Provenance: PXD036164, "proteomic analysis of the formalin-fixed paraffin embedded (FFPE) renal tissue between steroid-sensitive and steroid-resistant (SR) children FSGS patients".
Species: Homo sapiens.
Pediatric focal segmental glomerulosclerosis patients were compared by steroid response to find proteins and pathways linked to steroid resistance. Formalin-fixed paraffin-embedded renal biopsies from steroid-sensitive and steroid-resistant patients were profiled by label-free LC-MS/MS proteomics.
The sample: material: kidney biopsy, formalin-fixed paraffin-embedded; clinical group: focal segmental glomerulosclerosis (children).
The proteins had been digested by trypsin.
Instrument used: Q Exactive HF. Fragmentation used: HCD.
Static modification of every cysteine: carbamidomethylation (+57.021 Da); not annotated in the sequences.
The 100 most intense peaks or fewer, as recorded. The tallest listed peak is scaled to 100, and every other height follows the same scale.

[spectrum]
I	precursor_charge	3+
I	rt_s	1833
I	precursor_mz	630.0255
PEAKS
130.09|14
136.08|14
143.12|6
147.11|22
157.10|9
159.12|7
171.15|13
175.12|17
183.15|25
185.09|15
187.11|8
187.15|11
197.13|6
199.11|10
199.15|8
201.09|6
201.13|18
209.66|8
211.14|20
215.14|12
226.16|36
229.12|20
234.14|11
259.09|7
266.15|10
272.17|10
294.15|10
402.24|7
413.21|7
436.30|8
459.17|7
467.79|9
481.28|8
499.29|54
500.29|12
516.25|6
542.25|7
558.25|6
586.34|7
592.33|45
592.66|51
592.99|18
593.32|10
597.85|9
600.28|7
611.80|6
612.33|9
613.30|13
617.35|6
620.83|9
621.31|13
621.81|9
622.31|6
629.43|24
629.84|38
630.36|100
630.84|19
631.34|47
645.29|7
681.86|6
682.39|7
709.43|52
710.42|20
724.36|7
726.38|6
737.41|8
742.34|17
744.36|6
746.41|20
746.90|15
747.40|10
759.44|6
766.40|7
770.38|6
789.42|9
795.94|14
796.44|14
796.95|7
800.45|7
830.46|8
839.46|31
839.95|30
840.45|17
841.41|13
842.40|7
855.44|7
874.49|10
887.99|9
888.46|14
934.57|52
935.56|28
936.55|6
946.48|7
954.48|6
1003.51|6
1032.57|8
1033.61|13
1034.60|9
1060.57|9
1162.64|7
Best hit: LPSVEEAEVPKPLPPASK 99%
Formula: C86H142N20O27
Matched intensity: 36%
Bonds covered: 11 of 17
Protein match: Ladinin-1 (LAD1, O00515)
Taxon: Homo sapiens
Measured neutral mass: 1887.055 Da
Residues the ladder does not order: E5-A7, E8-V9, P10-K11, P12-L13, P15-A16
Identified fragments: 499.29 is y5; 934.57 is y9; 709.43 is y7; 592.33 is y17+++; 839.46 is y16++; 839.95 is y16++ 13C; 183.15 is a2; 147.11 is y1; 211.14 is b2; 746.41 is y14++; 840.45 is y16++ 13C2; 796.44 is y15++ 13C; 795.94 is y15++; 130.09 is y1-NH3; 500.29 is y5 13C; 234.14 is y2; 266.15 is internal PPA; 887.99 is y17++; 467.79 is y9++; 830.46 is y16-H2O++; 737.41 is y14-H2O++; 481.28 is y5-H2O; 436.30 is internal PKPL; 402.24 is y4; 542.25 is internal PSVEE; 796.95 is y15++ 13C2; 459.17 is internal EEAE; 954.48 is b9; 726.38 is b7